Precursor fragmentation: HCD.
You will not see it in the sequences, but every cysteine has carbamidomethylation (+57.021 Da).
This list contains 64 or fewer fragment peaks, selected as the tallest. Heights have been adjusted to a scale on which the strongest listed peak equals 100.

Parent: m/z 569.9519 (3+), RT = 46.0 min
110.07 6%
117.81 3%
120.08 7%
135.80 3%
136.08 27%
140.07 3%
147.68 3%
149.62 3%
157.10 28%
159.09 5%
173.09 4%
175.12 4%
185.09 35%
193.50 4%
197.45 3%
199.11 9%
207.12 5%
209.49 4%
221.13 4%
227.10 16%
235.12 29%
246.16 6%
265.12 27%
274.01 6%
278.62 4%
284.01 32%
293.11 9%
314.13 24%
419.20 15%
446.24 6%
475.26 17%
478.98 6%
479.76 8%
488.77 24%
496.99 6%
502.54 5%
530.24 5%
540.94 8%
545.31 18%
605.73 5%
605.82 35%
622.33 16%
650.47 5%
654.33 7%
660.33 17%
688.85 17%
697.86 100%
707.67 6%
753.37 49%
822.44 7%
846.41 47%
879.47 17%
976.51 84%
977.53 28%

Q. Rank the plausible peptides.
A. SPEPSPHPGSLFSNVR, 0.99

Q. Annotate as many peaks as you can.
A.
* 110.07 = immonium H
* 120.08 = immonium F
* 157.10 = a2
* 175.12 = y1
* 185.09 = b2
* 199.11 = int(PE-CO)
* 207.12 = int(PH-CO)
* 227.10 = int(PE)
* 235.12 = int(PH)
* 314.13 = b3
* 475.26 = y4
* 479.76 = y9-H2O²⁺
* 488.77 = y9²⁺
* 540.94 = y15³⁺
* 605.82 = y11²⁺
* 622.33 = y5
* 688.85 = y13-H2O²⁺
* 697.86 = y13²⁺
* 753.37 = y14-H2O²⁺
* 822.44 = y7
* 879.47 = y8
* 976.51 = y9